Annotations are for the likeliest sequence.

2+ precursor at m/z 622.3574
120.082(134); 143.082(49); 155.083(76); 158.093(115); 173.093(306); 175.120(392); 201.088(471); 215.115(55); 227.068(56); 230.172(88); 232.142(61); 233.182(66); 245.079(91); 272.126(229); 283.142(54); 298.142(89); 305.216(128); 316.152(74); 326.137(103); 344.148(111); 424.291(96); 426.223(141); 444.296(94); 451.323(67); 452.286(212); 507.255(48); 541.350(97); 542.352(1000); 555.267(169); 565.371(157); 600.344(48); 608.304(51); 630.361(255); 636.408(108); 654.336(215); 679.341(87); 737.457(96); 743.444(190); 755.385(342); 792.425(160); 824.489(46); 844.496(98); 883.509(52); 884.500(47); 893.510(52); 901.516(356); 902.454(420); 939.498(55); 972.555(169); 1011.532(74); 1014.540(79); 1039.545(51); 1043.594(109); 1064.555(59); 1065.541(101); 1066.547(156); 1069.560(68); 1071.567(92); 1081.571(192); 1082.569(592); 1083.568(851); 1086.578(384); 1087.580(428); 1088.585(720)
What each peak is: 175.120 (y1), 232.142 (y2), 507.255 (y5), 608.304 (y6), 679.341 (y7), 792.425 (y8), 452.286 (b1), 565.371 (b2), 636.408 (b3), 737.457 (b4), 824.489 (b5), 158.093 (y1-NH3), 215.115 (y2-NH3), 893.510 (b6-H2O), 424.291 (a1), 120.082 (imm F), 305.216 (cleaved tag)
Candidate sequences:
1. [TMTpro]-FLATSSTGR | 99%
Molecular formula: C48[13C]7H91N13[15N]2O17; Calculated monoisotopic mass: 1242.6893 Da; Precursor mass error: +8.8 ppm; Matched intensity: 17%; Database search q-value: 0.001; Source protein: Voltage-dependent calcium channel beta subunit-associated regulatory protein (Cbarp, Q66L44); Position in protein: 118-126; Observed mass: 1242.700 Da

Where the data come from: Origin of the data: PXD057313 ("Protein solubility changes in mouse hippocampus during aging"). The sample was taken from Mus musculus. Experimental condition: run type: fraction series; material: hippocampus; fraction: 13. Enzymatic digestion was performed using trypsin. Spectra from Orbitrap Exploris 480, fragmentation method HCD.